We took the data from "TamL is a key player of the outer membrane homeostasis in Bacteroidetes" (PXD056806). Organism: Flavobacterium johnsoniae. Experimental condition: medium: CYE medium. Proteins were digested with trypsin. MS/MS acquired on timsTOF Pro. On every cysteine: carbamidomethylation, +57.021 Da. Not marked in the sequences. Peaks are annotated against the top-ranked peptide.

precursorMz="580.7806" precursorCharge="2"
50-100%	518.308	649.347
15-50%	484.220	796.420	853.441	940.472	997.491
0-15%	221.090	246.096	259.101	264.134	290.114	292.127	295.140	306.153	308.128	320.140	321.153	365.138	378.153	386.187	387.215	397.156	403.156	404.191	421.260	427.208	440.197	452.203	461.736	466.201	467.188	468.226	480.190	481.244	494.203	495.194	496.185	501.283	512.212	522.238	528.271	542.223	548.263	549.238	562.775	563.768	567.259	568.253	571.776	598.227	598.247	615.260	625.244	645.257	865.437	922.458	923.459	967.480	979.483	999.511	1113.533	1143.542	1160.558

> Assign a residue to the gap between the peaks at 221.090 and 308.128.
Peak-to-peak difference 87.038; matches serine (S), residue mass 87.032.

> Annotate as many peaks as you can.
221.090 b2 | 290.114 b3-H2O | 292.127 internal-SGF | 308.128 b3 | 365.138 b4 | 421.260 y3 | 461.736 y8-H2O^2 | 484.220 a5 | 494.203 b5-H2O | 501.283 y4-NH3 | 512.212 b5 | 518.308 y4 | 571.776 parent-H2O^2 | 625.244 b6-H2O | 649.347 y5 | 796.420 y6 | 853.441 y7 | 922.458 y8-H2O | 923.459 y8-NH3 | 940.472 y8 | 979.483 y9-H2O | 997.491 y9 | 1160.558 parent

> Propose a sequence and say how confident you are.
YGSGFMPFVR 0.99

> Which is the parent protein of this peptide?
Alpha-ketoglutarate decarboxylase (SAMN05444388_101693, A0A1M5H4P3), residues 171 to 180 (not unique: other genes encoding it, 1).

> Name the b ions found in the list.
b2, b3, b4 and b5.

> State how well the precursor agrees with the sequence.
The computed m/z is 580.7815; the error is therefore -1.6 ppm.